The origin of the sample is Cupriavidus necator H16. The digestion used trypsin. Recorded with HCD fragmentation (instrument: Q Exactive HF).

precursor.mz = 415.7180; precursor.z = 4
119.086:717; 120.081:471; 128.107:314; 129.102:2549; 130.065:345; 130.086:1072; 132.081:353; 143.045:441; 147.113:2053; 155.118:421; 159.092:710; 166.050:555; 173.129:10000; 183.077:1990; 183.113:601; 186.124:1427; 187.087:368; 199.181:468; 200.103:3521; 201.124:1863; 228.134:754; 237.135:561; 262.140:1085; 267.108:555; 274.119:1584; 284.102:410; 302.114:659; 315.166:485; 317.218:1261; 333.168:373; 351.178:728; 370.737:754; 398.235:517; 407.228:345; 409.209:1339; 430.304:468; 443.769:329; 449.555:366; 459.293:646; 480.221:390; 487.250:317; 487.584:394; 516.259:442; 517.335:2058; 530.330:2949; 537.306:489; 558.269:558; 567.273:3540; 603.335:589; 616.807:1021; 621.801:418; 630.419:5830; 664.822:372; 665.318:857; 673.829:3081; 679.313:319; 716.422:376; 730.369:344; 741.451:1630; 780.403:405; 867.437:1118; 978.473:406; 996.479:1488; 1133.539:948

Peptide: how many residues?
Residues: 14.

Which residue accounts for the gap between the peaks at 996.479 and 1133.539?
The step is 137.060; histidine (H) has residue mass 137.059 and matches it.

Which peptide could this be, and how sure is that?
1. LSLNVHESGWKFDK, 99%

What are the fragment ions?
[(173.129, "a2+"), (567.273, "y9++"), (673.829, "y11++"), (129.102, "y1-H2O+"), (147.113, "y1+"), (201.124, "b2+"), (996.479, "y8+"), (409.209, "y3+"), (867.437, "y7+"), (262.140, "y2+"), (130.086, "y1-NH3+"), (616.807, "y10++"), (1133.539, "y9+"), (665.318, "y11-NH3++"), (228.134, "internal LN"), (351.178, "internal NVH"), (159.092, "immonium W"), (183.113, "b2-H2O+"), (237.135, "internal VH"), (558.269, "y9-H2O++"), (267.108, "internal HE"), (537.306, "y4+"), (315.166, "internal SLN"), (120.081, "immonium F"), (516.259, "y13+++"), (978.473, "y8-H2O+"), (780.403, "y6+"), (487.584, "y12+++ iso1"), (480.221, "internal NVHE"), (664.822, "y11-H2O++"), (449.555, "y11+++"), (730.369, "y12++"), (487.250, "y12+++")]
Probably co-isolated: AQLSIGLK [z=2] - b2+ 200.103, y3+ 317.218, y4+ 430.304, y5+ 517.335, y6+ 630.419